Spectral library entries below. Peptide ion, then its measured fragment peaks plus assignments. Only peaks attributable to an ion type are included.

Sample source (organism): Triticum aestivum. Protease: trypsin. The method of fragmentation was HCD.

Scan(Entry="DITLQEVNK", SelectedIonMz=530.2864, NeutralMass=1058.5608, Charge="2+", mz=[129.102, 130.087, 147.113, 187.145, 197.129, 201.124, 215.140, 229.119, 242.151, 244.129, 258.110, 261.156, 300.162, 312.155, 330.166, 339.167, 343.201, 357.178, 360.224, 371.194, 471.254, 472.238, 489.270, 599.319, 600.302, 617.326, 730.412, 814.430, 831.458], abundance=[0.15, 0.04, 0.07, 0.16, 0.03, 1.00, 0.05, 0.16, 0.05, 0.04, 0.08, 0.14, 0.01, 0.09, 0.06, 0.02, 0.04, 0.03, 0.08, 0.03, 0.03, 0.07, 0.08, 0.05, 0.09, 0.10, 0.09, 0.02, 0.21], ion=["y1-H2O", "y1-NH3", "y1", "internal IT-CO", "internal IT-H2O", "a2", "internal IT", "b2", "internal LQ", "y2-NH3", "internal QE", "y2", "y5-H2O^2", "b3-H2O", "b3", "internal QEV-H2O", "y3-NH3", "internal QEV", "y3", "internal LQE", "y4-H2O", "y4-NH3", "y4", "y5-H2O", "y5-NH3", "y5", "y6", "y7-NH3", "y7"])
ID confidence: 0.99

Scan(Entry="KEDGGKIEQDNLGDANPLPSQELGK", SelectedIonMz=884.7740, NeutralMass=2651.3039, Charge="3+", mz=[129.102, 147.113, 183.150, 204.134, 211.143, 240.136, 317.219, 442.193, 550.768, 555.280, 599.273, 607.784, 615.314, 661.357, 664.325, 728.380, 741.374, 750.355, 758.407, 777.371, 842.889, 968.544, 1082.575, 1100.527, 1153.623, 1325.667], abundance=[0.56, 0.24, 0.16, 0.10, 0.09, 0.13, 0.10, 0.14, 0.06, 0.10, 0.09, 0.10, 0.07, 0.07, 0.07, 0.10, 0.07, 0.23, 1.00, 0.07, 0.18, 0.67, 0.09, 0.10, 0.06, 0.11], ion=["y1-H2O", "y1", "internal PL-CO", "y2", "internal PL", "b2-H2O", "y3", "internal PSQE", "b10^2", "internal PSQEL", "b11-NH3^2", "b11^2", "b6", "y6", "b12^2", "b7", "y7-NH3", "b14^2", "y7", "b15-NH3^2", "b16^2", "y9", "y10", "b10", "y11", "y13"])
ID confidence: 0.99